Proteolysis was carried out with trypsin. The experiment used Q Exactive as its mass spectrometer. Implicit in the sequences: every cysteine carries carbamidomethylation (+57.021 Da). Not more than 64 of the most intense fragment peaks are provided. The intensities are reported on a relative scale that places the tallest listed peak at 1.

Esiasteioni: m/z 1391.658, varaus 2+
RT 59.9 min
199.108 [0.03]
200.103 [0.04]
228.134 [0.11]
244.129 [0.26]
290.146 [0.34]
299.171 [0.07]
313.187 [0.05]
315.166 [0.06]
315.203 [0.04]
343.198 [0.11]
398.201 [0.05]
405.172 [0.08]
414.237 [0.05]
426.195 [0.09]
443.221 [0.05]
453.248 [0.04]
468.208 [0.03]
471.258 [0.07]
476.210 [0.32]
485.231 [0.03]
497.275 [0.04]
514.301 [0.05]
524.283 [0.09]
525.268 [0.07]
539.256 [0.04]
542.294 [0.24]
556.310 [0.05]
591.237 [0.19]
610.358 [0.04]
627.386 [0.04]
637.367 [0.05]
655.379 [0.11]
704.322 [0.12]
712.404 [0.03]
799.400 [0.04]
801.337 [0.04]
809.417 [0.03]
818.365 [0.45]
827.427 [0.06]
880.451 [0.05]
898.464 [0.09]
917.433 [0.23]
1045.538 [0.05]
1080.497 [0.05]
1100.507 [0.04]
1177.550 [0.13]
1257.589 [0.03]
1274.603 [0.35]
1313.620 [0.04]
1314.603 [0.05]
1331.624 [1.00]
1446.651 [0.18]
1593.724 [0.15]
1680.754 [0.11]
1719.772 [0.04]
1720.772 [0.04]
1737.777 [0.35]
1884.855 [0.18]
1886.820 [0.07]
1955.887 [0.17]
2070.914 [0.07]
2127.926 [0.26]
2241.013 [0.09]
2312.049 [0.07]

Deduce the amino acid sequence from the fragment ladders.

Taking the precursor at m/z 1391.658 with its charge of 2+, we get a neutral mass of 2781.301 Da.

y ladder from the C-terminus, baseline water + proton = 19.018:
y2 290.146: +271.128 = a gap that may be D + R (this step gives no order)
y3 405.172: +115.026 = D
y4 476.210: +71.038 = A
y5 591.237: +115.027 = D
y6 704.322: +113.085 = L/I
y7 818.365: +114.043 = N
y8 917.433: +99.068 = V
y9 1080.497: +163.064 = Y
y10 1177.550: +97.053 = P
y11 1274.603: +97.053 = P
y12 1331.624: +57.021 = G
y13 1446.651: +115.027 = D
y14 1593.724: +147.073 = F
y15 1680.754: +87.030 = S
y16 1737.777: +57.023 = G
y17 1884.855: +147.078 = F
y18 1955.887: +71.032 = A
y19 2070.914: +115.027 = D
y20 2127.926: +57.012 = G
y21 2241.013: +113.087 = L/I
y22 2312.049: +71.036 = A
Between the last y ion and the whole peptide (MH+): 470.26 = a gap of unknown composition

b ladder, read from the N-terminal end, beginning with a proton (1.007):
b? 244.129: +243.122 = a gap that may be D + K, or R + S (this step gives no order)
b? 343.198: +99.069 = V
b? 471.258: +128.060 = Q
b? 542.294: +71.036 = A
b? 655.379: +113.085 = L/I
b? 712.404: +57.025 = G
b? 827.427: +115.023 = D
b? 898.464: +71.037 = A
b? 1045.538: +147.074 = F

Combined: <243.122>VQALGDAFGSFDGPPYVNLDAD<271.128>. These steps give only the mass of each gap. L is written for L/I.

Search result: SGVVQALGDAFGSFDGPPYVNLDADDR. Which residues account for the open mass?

243.122 = SGV (calculated 243.122)
271.128 = DR (calculated 271.128)
The whole peptide comes to 2781.288 Da, against 2781.301 measured.

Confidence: 0.99
Peaks accounted for: 200.10 internal QA, 228.13 internal VQ, 244.13 b3, 290.15 y2, 299.17 internal VQA, 313.19 internal QAL, 315.20 a4, 343.20 b4, 405.17 y3, 453.25 b5-H2O, 471.26 b5, 476.21 y4, 514.30 a6, 524.28 b6-H2O, 525.27 b6-NH3, 542.29 b6, 591.24 y5, 627.39 a7, 637.37 b7-H2O, 655.38 b7, 704.32 y6, 712.40 b8, 801.34 y7-NH3, 809.42 b9-H2O, 818.37 y7, 827.43 b9, 880.45 b10-H2O, 898.46 b10, 917.43 y8, 1045.54 b11, 1080.50 y9, 1177.55 y10, 1274.60 y11, 1313.62 y12-H2O, 1314.60 y12-NH3, 1331.62 y12, 1446.65 y13, 1593.72 y14, 1680.75 y15, 1719.77 y16-H2O, 1720.77 y16-H2O M+1, 1737.78 y16, 1884.86 y17, 1955.89 y18, 2070.91 y19, 2127.93 y20, 2241.01 y21, 2312.05 y22